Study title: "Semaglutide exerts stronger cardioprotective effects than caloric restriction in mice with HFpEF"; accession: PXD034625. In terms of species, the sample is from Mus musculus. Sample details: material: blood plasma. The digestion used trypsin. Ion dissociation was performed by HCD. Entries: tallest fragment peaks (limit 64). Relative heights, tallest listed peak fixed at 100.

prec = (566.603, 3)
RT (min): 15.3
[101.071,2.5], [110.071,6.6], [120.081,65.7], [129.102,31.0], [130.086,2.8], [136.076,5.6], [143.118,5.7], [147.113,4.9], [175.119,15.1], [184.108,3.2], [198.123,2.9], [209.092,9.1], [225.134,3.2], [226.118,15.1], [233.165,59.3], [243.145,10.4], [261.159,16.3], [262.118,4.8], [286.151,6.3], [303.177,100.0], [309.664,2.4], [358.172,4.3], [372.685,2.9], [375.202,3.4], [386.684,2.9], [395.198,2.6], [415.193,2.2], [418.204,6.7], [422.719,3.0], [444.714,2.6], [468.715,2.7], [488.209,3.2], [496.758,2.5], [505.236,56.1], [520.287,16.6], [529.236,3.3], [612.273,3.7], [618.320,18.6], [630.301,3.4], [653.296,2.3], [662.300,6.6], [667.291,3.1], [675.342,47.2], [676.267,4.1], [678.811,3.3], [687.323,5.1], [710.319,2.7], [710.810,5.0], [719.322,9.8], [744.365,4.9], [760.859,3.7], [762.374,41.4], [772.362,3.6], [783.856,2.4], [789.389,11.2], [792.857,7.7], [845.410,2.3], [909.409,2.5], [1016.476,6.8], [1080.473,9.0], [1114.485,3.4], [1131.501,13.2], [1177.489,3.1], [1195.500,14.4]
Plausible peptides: {"LFNKN(deam)GNM(ox)SGISDQR": "confident"}
Modifications: deamidation on N5 and oxidation on M8
Monoisotopic mass: 1696.7839 Da
Intensity explained: 81%
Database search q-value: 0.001
Source protein: Heparin cofactor 2 (Serpind1, P49182)
Residues the ladder does not order: S9-G10
Peaks accounted for: [(101.071, "imm Q"), (120.081, "imm F"), (175.119, "y1"), (233.165, "a2"), (243.145, "int(NK)"), (261.159, "b2"), (262.118, "int(FN)"), (286.151, "y2-NH3"), (303.177, "y2"), (309.664, "b5++"), (358.172, "b3-NH3"), (372.685, "y7-H2O++"), (375.202, "b3"), (386.684, "b7-NH3++"), (395.198, "b7++"), (415.193, "int(NKN(deam)G)"), (418.204, "y3"), (468.715, "b8++"), (488.209, "y4-NH3"), (505.236, "y4"), (618.320, "b5"), (630.301, "y12-CH4SO++"), (653.296, "y12-H2O++"), (662.300, "y12++"), (675.342, "b6"), (687.323, "y13-CH4SO++"), (710.319, "y13-H2O++"), (710.810, "y13-NH3++"), (719.322, "y13++"), (744.365, "y7-H2O"), (760.859, "y14-CH4SO++"), (762.374, "y7"), (772.362, "b7-NH3"), (783.856, "y14-H2O++"), (789.389, "b7"), (792.857, "y14++"), (845.410, "y8-CH4SO"), (909.409, "y8"), (1016.476, "y10-CH4SO"), (1080.473, "b10"), (1131.501, "y11-CH4SO"), (1177.489, "y11-H2O"), (1195.500, "y11")]